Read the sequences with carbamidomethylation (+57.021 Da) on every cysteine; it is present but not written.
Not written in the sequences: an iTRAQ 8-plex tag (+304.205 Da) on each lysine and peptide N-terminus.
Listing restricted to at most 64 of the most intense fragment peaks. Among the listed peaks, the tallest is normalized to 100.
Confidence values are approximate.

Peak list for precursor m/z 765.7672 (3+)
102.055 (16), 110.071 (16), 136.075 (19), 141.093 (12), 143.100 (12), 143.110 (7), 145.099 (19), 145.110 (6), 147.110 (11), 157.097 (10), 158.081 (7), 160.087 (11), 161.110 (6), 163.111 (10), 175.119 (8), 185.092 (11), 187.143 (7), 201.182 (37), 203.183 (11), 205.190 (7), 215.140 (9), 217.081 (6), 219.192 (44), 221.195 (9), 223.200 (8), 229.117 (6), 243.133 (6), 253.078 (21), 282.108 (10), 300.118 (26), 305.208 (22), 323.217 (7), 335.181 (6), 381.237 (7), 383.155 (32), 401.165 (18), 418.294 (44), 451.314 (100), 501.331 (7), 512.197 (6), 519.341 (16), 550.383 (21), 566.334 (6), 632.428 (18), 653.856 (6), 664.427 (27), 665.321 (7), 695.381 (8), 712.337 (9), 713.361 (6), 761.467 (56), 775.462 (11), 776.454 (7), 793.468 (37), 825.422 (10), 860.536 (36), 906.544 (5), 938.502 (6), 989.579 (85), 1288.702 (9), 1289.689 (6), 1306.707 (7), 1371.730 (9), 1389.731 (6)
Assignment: ITLEVEPSDTIENVK - 99%
Mods: only the fixed ones; Calculated monoisotopic mass: 2294.2831 Da; Matched intensity: 59%; Observed mass: 2294.280 Da; Termini: one end was not made by the enzyme
Fragment assignments: 102.055 Imm-E | 157.097 int PS-CO | 185.092 int PS | 217.081 int DT | 229.117 int EV | 243.133 int LE | 282.108 int PSD-H2O | 300.118 int PSD | 401.165 int PSDT | 418.294 b1 | 451.314 y1 | 501.331 b2-H2O | 519.341 b2 | 550.383 y2 | 632.428 b3 | 653.856 y9^2 | 664.427 y3 | 761.467 b4 | 775.462 y4-H2O | 793.468 y4 | 860.536 b5 | 906.544 y5 | 989.579 b6 | 1288.702 b9 | 1289.689 y9-NH3 | 1306.707 y9 | 1371.730 b10-H2O | 1389.731 b10

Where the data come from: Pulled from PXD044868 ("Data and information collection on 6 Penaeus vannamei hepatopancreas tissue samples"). Sample from Penaeus vannamei. Protein cleavage by trypsin. MS used: Q Exactive HF.